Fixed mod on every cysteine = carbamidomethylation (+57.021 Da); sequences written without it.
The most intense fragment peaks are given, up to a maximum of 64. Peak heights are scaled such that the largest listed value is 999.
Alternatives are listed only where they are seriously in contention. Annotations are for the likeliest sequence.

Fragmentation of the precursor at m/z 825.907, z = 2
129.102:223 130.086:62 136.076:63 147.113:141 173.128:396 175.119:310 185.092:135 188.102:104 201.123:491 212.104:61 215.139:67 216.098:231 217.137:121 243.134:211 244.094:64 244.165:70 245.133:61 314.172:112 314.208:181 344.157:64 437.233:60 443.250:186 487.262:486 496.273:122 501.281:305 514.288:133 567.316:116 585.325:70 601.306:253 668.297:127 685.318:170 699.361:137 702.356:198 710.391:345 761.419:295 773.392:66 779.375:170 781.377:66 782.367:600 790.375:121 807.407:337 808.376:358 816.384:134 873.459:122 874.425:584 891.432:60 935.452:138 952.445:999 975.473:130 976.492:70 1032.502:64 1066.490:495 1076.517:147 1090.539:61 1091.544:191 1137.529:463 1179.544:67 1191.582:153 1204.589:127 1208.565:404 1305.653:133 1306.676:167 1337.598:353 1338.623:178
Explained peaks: no ion series assigned
Interpretation: no reliable match
Observed mass: 1649.799 Da

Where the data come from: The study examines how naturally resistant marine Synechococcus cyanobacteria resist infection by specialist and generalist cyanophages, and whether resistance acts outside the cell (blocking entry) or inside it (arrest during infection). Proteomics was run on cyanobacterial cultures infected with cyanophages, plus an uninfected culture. Proteolytic enzyme: trypsin. Setup: Q Exactive, HCD.